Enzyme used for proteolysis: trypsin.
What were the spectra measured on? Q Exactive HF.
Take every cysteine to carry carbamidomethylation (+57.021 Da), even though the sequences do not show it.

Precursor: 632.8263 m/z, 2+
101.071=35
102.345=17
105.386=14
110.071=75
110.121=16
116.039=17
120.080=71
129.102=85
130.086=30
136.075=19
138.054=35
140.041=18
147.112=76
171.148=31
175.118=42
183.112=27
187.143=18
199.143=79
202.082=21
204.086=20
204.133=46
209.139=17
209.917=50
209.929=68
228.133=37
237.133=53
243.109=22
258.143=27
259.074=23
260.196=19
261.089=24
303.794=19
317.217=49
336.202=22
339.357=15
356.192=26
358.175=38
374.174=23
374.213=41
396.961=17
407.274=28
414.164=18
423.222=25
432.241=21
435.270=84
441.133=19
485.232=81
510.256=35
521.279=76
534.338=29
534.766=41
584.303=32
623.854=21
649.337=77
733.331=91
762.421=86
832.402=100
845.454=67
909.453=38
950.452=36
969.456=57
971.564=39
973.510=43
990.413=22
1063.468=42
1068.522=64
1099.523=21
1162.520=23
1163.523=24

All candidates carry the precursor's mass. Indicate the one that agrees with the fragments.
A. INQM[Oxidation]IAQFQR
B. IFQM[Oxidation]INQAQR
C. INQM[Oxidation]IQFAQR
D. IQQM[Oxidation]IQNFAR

Answer C: INQM[Oxidation]IQFAQR. Compare the matched b and y ions: 6 for A, 3 for B, 8 for C and 1 for D.

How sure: 99%
Peak identities: 762.421 y_6, 649.337 y_5, 521.279 y_4, 120.080 F immonium, 845.454 y_7-CH4SO, 973.510 y_8-CH4SO, 175.118 y_1, 374.213 y_3, 909.453 y_7, 228.133 b_2, 101.071 Q immonium, 356.192 b_3